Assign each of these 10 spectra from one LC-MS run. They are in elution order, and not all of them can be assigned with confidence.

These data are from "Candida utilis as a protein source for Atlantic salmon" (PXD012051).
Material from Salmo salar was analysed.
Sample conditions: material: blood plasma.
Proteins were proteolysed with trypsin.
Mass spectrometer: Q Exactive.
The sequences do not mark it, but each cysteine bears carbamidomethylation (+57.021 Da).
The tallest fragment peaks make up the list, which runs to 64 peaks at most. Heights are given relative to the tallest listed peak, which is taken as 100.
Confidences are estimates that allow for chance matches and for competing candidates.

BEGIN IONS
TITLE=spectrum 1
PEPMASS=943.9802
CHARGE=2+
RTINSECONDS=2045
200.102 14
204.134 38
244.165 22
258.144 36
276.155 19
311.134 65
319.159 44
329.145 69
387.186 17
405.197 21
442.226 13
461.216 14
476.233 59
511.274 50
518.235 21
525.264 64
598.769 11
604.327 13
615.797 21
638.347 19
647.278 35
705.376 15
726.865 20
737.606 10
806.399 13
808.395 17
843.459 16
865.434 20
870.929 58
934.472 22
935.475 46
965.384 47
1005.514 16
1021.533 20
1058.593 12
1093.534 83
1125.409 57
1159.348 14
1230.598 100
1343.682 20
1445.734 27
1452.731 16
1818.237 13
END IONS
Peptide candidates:
1. EAQLTIHSDSVTKAEEK via the M+1 peak, 0.99
Chemical formula: C79H132N22O31
Share of listed intensity explained: 51%
Bonds covered: 10 of 16
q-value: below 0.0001
Annotated peaks:
- 200.102: int(AQ)
- 258.144: y2-H2O
- 276.155: y2
- 311.134: b3-H2O
- 329.145: b3
- 387.186: y3-H2O
- 405.197: y3
- 442.226: b4
- 476.233: y4
- 525.264: b5-H2O
- 604.327: y5
- 615.797: y11^2
- 638.347: b6-H2O
- 705.376: y6
- 934.472: precursor-H2O^2
- 1093.534: y10
- 1230.598: y11
- 1343.682: y12

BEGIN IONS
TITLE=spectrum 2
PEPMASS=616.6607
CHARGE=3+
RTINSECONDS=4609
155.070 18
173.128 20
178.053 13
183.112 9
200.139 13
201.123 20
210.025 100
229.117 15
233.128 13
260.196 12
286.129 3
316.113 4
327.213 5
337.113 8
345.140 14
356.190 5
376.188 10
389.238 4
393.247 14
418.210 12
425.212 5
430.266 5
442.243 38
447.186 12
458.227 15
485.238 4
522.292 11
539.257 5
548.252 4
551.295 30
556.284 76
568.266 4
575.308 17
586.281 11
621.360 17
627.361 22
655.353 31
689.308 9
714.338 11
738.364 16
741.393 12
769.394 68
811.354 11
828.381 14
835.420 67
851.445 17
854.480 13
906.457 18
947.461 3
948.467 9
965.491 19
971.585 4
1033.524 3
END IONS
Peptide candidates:
1. RGLDNVNINTEVEFVK via the M+1 peak, 0.99
Chemical formula: C80H131N23O27
Share of listed intensity explained: 39%
Bonds covered: 10 of 15
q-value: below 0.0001
Annotated peaks:
- 327.213: b3
- 345.140: int(NTE)
- 376.188: int(VEF)
- 393.247: y3
- 425.212: b4-NH3
- 442.243: b4
- 458.227: int(INTE)
- 522.292: y4
- 539.257: b5-NH3
- 556.284: b5
- 621.360: y5
- 655.353: b6
- 769.394: b7
- 851.445: y7
- 948.467: y8-NH3
- 965.491: y8

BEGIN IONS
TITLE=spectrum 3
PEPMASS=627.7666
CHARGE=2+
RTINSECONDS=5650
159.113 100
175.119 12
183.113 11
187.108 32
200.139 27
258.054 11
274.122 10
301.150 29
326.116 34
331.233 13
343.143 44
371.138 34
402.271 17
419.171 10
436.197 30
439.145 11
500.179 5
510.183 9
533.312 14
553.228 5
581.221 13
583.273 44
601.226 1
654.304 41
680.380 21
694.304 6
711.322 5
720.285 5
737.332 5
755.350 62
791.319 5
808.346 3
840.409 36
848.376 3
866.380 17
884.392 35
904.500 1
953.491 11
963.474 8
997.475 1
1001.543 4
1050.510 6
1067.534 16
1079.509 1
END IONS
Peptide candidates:
1. CN(-17.03)IETAFTCR, 0.90
Chemical formula: C51H79N15O18S2
Share of listed intensity explained: 38%
Bonds covered: 6 of 9
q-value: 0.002
Annotated peaks:
- 175.119: y1
- 258.054: b2
- 343.143: a3
- 371.138: b3
- 419.171: y3-NH3
- 436.197: y3
- 500.179: b4
- 601.226: b5
- 654.304: y5
- 737.332: y6-H2O
- 755.350: y6
- 866.380: y7-H2O
- 884.392: y7
- 997.475: y8

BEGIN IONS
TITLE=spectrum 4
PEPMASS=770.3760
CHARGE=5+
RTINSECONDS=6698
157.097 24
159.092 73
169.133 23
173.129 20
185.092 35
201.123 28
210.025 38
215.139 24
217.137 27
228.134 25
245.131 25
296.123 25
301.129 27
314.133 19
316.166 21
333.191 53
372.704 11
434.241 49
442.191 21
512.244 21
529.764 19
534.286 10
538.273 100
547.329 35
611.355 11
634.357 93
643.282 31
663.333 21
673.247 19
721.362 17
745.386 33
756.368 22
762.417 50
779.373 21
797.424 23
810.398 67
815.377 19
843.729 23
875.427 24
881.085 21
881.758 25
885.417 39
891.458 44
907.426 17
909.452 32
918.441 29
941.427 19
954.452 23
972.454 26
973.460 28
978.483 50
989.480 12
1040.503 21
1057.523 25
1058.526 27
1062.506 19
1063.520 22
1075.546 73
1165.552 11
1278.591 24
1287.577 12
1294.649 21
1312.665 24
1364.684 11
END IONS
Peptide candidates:
1. ATTTHMLESWESAAHLDNKFDGLLTPSEQSLTWK via the M+3 peak, 0.95
Chemical formula: C170H258N44O56S
Share of listed intensity explained: 67%
Bonds covered: 17 of 33
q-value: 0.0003
Annotated peaks:
- 157.097: int(PS-CO)
- 159.092: imm W
- 173.129: int(SL-CO)
- 185.092: int(PS)
- 201.123: int(SL)
- 215.139: int(LT)
- 217.137: int(ML-CO)
- 245.131: int(ML)
- 296.123: int(PSE-H2O)
- 314.133: int(PSE)
- 316.166: y2-NH3
- 333.191: y2
- 372.704: y6-H2O^2
- 434.241: y3
- 442.191: int(PSEQ)
- 512.244: b5
- 529.764: y9-NH3^2
- 538.273: y9^2
- 547.329: y4
- 634.357: y5
- 643.282: b6
- 745.386: y6-NH3
- 756.368: b7
- 762.417: y6
- 885.417: b8
- 891.458: y7
- 941.427: b17^2
- 954.452: b9-H2O
- 972.454: b9
- 973.460: b9 M+1
- 978.483: y8
- 1057.523: y9-H2O
- 1058.526: y9-NH3
- 1062.506: b19^2
- 1075.546: y9
- 1278.591: b23^2
- 1287.577: b11

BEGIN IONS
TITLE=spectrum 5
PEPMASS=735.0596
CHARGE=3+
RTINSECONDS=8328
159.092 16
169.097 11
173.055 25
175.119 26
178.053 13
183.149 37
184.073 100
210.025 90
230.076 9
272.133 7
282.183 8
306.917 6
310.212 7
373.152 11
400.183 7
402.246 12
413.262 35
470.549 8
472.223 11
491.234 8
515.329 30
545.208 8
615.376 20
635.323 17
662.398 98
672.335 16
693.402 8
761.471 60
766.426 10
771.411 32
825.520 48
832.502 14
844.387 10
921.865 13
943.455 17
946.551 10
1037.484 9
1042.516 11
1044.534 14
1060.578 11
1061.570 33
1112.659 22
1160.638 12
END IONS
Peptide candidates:
1. GDPGAM(+15.99)VSLVVVDNAVFLLNR via the M+1 peak, 0.65
2. GDP(+15.99)GAMVSLVVVDNAVFLLNR via the M+1 peak, 0.30
Same sequence; the site is what is uncertain.
Annotated peaks (top candidate):
- 173.055: b2
- 175.119: y1
- 272.133: y2-NH3
- 373.152: int(PGAM(+15.99))
- 400.183: int(VDNA)
- 402.246: y3
- 472.223: int(PGAM(+15.99)V)
- 515.329: y4
- 545.208: b6
- 662.398: y5
- 761.471: y6
- 832.502: y7
- 844.387: b9
- 943.455: b10
- 946.551: y8
- 1042.516: b11
- 1061.570: y9
- 1160.638: y10

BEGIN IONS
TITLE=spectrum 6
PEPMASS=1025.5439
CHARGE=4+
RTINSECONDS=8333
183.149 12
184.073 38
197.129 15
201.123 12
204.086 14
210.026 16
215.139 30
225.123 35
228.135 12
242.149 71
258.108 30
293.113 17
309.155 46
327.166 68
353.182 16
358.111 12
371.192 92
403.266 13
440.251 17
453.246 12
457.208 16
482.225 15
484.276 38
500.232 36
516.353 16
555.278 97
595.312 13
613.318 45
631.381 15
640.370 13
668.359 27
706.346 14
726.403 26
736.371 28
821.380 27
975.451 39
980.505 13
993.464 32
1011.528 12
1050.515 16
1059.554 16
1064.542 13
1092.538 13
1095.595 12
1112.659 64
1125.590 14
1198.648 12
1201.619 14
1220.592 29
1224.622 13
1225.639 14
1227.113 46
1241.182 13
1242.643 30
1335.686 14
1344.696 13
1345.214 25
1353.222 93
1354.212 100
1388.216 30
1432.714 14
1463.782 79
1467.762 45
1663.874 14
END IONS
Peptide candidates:
1. IQEIEIPTQLDIPEFTILGFHTVPATTISFDDIKQK via the M+1 peak, 0.60
2. IQEIEIPTQ(+0.98)LDIPEFTILGFHTVPATTISFDDIKQK, 0.30
Deamidation and a 13C precursor both add about 1 Da.
Annotated peaks (top candidate):
- 225.123: b2-NH3
- 242.149: b2
- 309.155: int(PTQ-H2O)
- 327.166: int(PTQ)
- 353.182: b3-H2O
- 371.192: b3
- 403.266: y3
- 440.251: int(IPTQ)
- 484.276: b4
- 500.232: int(QEIE)
- 516.353: y4
- 555.278: int(PTQLD)
- 595.312: b5-H2O
- 613.318: b5
- 631.381: y5
- 668.359: int(PTQLDI)
- 726.403: b6
- 980.505: y8
- 1059.554: y19^2
- 1344.696: y24-NH3^2
- 1353.222: y24^2
- 1463.782: y13
- 1663.874: y15

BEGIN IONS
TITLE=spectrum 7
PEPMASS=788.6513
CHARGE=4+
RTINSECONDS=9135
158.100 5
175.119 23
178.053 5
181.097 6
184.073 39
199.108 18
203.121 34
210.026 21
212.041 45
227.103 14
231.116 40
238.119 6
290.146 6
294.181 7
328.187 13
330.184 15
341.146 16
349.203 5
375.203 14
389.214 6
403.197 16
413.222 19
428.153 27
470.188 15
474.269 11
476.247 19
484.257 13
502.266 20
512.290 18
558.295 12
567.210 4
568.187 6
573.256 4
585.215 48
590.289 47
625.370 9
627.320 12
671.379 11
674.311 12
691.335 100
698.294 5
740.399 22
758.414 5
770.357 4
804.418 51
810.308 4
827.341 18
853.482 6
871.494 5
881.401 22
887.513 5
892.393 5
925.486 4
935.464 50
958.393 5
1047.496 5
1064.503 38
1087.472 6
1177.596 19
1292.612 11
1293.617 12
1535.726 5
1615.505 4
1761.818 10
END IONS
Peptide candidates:
1. MVVLDISLP(+15.99)TGFVPENEDLEMLTNSVDR via the M+2 peak, 0.90
Chemical formula: C136H221N33O48S2
Share of listed intensity explained: 64%
Bonds covered: 18 of 27
Annotated peaks:
- 175.119: y1
- 199.108: int(PE-CO)
- 203.121: a2
- 227.103: int(PE)
- 231.116: b2
- 290.146: y2
- 328.187: int(VLD)
- 330.184: b3
- 341.146: int(PEN)
- 389.214: y3
- 470.188: int(PENE)
- 476.247: y4
- 558.295: b5
- 573.256: y5-NH3
- 585.215: int(PENED)
- 590.289: y5
- 671.379: b6
- 674.311: y6-NH3
- 691.335: y6
- 698.294: int(PENEDL)
- 740.399: b7-H2O
- 758.414: b7
- 804.418: y7
- 853.482: b8-H2O
- 871.494: b8
- 881.401: y15^2
- 935.464: y8
- 1064.503: y9
- 1177.596: y10
- 1292.612: y11
- 1293.617: y11 M+1

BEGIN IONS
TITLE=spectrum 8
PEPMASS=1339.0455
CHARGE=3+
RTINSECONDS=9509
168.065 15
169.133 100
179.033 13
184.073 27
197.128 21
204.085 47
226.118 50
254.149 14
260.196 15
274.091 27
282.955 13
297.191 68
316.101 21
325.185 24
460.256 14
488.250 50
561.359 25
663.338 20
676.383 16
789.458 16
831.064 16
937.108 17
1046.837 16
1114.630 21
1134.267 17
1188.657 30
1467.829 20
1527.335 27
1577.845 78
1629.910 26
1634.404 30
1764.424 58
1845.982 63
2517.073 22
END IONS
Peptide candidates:
1. AGPVYGTTITTQ(+0.98)SFTIFPFRPEAVIESSLIIDSTILK via the M+1 peak, 0.90
Chemical formula: C186H293N41O57
Share of listed intensity explained: 42%
Bonds covered: 10 of 36
Annotated peaks:
- 226.118: b3
- 254.149: int(GPV)
- 260.196: y2
- 297.191: a4
- 325.185: b4
- 460.256: a5
- 488.250: b5
- 561.359: y5
- 676.383: y6
- 1114.630: y20^2
- 1527.335: y27^2
- 1577.845: y28^2
- 1634.404: y29^2

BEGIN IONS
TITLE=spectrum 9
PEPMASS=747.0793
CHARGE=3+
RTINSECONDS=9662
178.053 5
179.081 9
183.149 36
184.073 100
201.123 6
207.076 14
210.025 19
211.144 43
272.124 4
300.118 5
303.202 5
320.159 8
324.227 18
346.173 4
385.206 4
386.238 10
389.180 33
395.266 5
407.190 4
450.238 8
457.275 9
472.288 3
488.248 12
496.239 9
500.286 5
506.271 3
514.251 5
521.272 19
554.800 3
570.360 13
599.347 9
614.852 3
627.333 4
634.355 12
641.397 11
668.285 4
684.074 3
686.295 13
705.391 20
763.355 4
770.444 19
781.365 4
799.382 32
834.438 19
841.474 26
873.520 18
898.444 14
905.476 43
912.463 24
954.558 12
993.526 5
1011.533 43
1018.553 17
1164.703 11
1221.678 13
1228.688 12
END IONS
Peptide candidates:
1. LPDSTLGDLVPLIAEALAM(+15.99)GVK, 0.99
Chemical formula: C100H171N23O32S
Share of listed intensity explained: 64%
Bonds covered: 14 of 21
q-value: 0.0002
Annotated peaks:
- 183.149: a2
- 211.144: b2
- 272.124: int(AEA)
- 300.118: int(PDS)
- 303.202: y3
- 324.227: int(PLI)
- 385.206: int(GDLV)
- 386.238: y4-CH4SO
- 395.266: int(PLIA)
- 450.238: y4
- 457.275: y5-CH4SO
- 496.239: b5-H2O
- 514.251: b5
- 521.272: y5
- 570.360: y6-CH4SO
- 614.852: y12^2
- 627.333: b6
- 634.355: y6
- 641.397: y7-CH4SO
- 705.391: y7
- 770.444: y8-CH4SO
- 781.365: b8-H2O
- 799.382: b8
- 834.438: y8
- 841.474: y9-CH4SO
- 905.476: y9
- 912.463: b9
- 954.558: y10-CH4SO
- 993.526: b10-H2O
- 1011.533: b10
- 1018.553: y10
- 1164.703: y12-CH4SO
- 1221.678: b12
- 1228.688: y12

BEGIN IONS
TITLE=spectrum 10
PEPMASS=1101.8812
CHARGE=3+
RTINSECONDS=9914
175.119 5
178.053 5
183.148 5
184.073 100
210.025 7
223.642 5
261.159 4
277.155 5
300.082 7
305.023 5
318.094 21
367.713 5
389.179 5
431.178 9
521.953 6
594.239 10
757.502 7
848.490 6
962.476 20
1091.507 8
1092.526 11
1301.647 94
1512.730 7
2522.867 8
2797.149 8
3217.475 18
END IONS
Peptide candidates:
1. DSDLYLTENFLQFLTSLPLEYNYALYR via the M+2 peak, 0.70
2. DSDLYLTEN(+0.98)FLQFLTSLPLEYNYALYR via the M+1 peak, 0.15
Deamidation and a 13C precursor both add about 1 Da.
Annotated peaks (top candidate):
- 175.119: y1
- 261.159: int(FL)
- 277.155: int(LY)
- 300.082: b3-H2O
- 318.094: b3
- 431.178: b4
- 594.239: b5
- 962.476: y7
- 1091.507: y8
- 1301.647: y10